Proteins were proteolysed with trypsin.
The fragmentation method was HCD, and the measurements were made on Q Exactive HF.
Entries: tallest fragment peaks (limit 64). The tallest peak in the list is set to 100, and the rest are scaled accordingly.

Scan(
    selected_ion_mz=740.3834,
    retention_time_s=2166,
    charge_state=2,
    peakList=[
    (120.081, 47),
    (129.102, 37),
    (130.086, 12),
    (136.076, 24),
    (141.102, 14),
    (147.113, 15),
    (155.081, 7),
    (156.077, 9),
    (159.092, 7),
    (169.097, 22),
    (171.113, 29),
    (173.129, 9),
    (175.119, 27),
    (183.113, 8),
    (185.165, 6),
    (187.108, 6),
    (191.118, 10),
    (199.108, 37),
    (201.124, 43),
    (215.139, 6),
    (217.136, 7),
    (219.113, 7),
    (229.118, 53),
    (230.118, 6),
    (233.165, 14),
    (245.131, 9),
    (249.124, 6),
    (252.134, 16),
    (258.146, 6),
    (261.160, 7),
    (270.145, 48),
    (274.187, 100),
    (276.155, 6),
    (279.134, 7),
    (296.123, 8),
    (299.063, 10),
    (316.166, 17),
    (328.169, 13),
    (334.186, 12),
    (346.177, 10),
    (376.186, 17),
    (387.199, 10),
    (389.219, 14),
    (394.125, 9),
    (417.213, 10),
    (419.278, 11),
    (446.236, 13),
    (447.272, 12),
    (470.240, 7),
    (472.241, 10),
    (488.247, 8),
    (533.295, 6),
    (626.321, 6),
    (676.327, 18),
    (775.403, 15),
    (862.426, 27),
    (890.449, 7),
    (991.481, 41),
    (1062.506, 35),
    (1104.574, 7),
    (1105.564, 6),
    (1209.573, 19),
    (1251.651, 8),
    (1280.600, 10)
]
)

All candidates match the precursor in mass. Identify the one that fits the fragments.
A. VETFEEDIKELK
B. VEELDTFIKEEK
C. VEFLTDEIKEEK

C, peptide VEFLTDEIKEEK.

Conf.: high, 99%
Marked peaks: 120.081 [immonium F] | 129.102 [y1-H2O] | 130.086 [y1-NH3] | 147.113 [y1] | 201.124 [a2] | 229.118 [b2] | 258.146 [y2-H2O] | 276.155 [y2] | 376.186 [b3] | 533.295 [y4] | 626.321 [y10++] | 890.449 [y7] | 991.481 [y8] | 1104.574 [y9] | 1251.651 [y10]